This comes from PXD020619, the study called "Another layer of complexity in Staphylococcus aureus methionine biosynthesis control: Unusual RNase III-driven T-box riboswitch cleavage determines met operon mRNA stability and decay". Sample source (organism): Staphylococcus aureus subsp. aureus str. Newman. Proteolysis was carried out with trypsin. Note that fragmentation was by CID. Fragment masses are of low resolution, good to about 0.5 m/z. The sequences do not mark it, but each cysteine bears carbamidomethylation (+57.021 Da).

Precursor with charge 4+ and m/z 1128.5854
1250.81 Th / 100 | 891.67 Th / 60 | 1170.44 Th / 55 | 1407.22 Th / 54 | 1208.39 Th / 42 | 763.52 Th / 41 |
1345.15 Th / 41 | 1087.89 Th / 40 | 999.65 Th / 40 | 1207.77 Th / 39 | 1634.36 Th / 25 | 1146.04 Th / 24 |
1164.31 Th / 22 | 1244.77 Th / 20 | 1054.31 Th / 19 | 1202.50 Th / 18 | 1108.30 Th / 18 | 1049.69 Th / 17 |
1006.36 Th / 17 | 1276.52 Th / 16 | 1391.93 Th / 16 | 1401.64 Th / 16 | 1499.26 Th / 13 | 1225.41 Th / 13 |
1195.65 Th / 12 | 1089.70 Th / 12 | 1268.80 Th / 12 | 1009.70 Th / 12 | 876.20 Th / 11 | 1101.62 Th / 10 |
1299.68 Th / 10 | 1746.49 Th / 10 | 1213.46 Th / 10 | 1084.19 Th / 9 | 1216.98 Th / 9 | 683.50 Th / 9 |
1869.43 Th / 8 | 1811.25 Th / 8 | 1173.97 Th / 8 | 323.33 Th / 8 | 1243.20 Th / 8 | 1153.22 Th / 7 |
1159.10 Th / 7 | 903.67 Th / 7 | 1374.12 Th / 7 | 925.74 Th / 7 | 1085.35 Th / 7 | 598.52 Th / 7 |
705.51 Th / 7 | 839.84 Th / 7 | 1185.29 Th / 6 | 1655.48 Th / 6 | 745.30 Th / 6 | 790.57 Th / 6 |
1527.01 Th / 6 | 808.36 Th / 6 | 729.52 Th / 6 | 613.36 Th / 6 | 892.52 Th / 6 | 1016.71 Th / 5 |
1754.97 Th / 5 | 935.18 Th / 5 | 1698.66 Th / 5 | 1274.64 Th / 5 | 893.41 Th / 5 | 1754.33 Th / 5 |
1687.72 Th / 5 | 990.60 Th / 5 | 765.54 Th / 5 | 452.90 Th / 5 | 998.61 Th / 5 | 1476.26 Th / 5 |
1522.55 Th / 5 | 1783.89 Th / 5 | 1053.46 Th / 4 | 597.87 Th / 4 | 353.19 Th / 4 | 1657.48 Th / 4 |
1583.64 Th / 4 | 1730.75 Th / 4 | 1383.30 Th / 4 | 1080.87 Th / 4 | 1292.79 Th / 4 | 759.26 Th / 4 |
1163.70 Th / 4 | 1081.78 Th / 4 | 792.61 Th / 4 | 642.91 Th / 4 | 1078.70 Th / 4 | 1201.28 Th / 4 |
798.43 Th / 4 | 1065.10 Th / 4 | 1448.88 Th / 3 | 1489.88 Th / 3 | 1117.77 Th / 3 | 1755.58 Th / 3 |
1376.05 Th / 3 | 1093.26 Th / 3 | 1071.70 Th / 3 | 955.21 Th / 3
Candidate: ISVPIHYDTFPLIEQDPQQFKDAVNVGDVQILKPGESVQF, probability 90%
Mods: none
Precursor mass error: +1.4 ppm
Cleavages seen: 14 of 39
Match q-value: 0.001
Source protein: UPF0173 metal-dependent hydrolase NWMN_1601 (NWMN_1601, A6QHP1)
Neutral mass: 4510.312 Da
Marked peaks:
- y7, 763.52
- y8, 891.67
- y10, 1117.77
- y14++, 759.26
- y21++, 1146.04
- b8, 925.74
- b10, 1173.97
- b16++, 935.18
- b20++, 1185.29
- b24++, 1391.93
- b25++, 1448.88
- b26+++, 999.65
- b27++, 1527.01
- b29+++, 1089.70
- b32++, 1811.25
- b32+++, 1207.77
- b33+++, 1250.81
- b38+++, 1407.22
- b7-H2O, 792.61
- y12 or b36+++, 1345.15
- y8 iso1, 892.52